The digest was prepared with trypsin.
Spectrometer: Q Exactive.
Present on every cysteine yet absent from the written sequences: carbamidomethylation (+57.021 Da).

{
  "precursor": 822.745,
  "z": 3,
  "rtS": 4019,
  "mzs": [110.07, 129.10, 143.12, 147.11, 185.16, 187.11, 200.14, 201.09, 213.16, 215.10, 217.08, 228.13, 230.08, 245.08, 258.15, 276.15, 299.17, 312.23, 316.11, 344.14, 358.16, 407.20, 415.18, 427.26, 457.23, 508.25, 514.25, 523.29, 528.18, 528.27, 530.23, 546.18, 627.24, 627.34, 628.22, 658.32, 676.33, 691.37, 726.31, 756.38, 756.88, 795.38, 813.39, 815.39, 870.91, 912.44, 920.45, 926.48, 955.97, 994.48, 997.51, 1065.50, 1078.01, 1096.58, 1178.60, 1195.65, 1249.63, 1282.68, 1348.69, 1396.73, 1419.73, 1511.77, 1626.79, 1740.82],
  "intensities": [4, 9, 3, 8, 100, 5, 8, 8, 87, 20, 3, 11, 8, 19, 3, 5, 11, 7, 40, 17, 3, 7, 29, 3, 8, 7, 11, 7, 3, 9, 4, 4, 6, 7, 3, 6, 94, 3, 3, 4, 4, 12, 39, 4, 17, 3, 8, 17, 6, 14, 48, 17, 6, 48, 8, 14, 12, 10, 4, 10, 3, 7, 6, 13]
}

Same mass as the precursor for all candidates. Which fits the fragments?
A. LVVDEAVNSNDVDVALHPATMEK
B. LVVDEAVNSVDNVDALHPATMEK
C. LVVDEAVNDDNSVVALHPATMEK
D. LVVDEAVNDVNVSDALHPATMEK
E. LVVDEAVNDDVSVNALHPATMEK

It is C, LVVDEAVNDDNSVVALHPATMEK.

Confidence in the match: very strong
Peak annotations:
  147.11 y1
  276.15 y2
  407.20 y3
  508.25 y4
  676.33 y6
  813.39 y7
  926.48 y8
  997.51 y9
  1096.58 y10
  1195.65 y11
  1282.68 y12
  1396.73 y13
  1511.77 y14
  756.38 y14 2+
  1626.79 y15
  1740.82 y16
  870.91 y16 2+
  920.45 y17 2+
  955.97 y18 2+
  1078.01 y20 2+
  213.16 b2
  312.23 b3
  427.26 b4
  627.34 b6
  129.10 y1-H2O
  258.15 y2-H2O
  658.32 y6-H2O
  795.38 y7-H2O
  185.16 a2
  187.11 internal-SV
  201.09 internal-EA
  215.10 internal-VD
  217.08 internal-DE-CO
  230.08 internal-ND
  245.08 internal-DE
  316.11 internal-DEA
  344.14 internal-VDE
  415.18 internal-VDEA
  530.23 internal-PATME
  110.07 immonium H
  756.88 y14 2+ 13C